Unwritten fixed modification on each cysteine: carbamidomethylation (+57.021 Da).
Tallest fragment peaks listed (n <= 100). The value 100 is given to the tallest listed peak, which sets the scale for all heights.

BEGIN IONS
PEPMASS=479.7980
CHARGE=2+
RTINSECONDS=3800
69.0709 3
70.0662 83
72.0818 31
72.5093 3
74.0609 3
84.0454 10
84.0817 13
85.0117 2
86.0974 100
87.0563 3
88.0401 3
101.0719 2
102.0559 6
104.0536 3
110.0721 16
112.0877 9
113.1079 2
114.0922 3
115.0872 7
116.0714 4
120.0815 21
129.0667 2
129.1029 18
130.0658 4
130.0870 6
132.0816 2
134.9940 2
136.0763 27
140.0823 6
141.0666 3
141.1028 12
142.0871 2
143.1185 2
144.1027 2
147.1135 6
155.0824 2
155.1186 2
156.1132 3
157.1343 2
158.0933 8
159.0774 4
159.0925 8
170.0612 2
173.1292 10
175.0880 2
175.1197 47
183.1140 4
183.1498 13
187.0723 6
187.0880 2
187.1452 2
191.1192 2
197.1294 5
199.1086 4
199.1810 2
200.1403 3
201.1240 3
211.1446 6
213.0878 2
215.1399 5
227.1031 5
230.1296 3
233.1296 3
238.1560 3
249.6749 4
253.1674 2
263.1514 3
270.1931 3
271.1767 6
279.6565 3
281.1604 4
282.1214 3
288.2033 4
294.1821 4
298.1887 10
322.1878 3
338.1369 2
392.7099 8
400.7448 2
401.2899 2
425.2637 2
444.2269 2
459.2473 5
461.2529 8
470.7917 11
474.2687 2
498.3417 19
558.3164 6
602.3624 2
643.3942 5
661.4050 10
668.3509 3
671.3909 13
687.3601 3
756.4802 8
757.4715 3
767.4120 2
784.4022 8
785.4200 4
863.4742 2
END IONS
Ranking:
  (fo)-LRYPLIR (85%)
  other (15%)
Monoisotopic mass: 957.5760 Da
Bond coverage: 6 of 6
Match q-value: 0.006
Peaks accounted for:
* 70.0662 = imm P
* 86.0974 = imm L/I
* 112.0877 = imm R-NH3
* 114.0922 = a1
* 136.0763 = imm Y
* 142.0871 = b1
* 158.0933 = y1-NH3
* 175.1197 = y1
* 183.1498 = internal PL-CO
* 211.1446 = internal PL
* 249.6749 = y4^2
* 270.1931 = a2
* 271.1767 = y2-NH3
* 279.6565 = b4^2
* 281.1604 = b2-NH3
* 288.2033 = y2
* 298.1887 = b2
* 400.7448 = y6-NH3^2
* 401.2899 = y3
* 444.2269 = b3-NH3
* 461.2529 = b3
* 470.7917 = prec-H2O^2
* 498.3417 = y4
* 643.3942 = a5
* 661.4050 = y5
* 671.3909 = b5

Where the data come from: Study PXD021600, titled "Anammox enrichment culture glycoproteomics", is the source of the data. The study's record names Candidatus Kuenenia stuttgartensis and Candidatus Brocadia sapporoensis. Conditions of this sample: material: enrichment culture biomass. Enzyme used for proteolysis: trypsin. Recorded with HCD fragmentation (instrument: Q Exactive).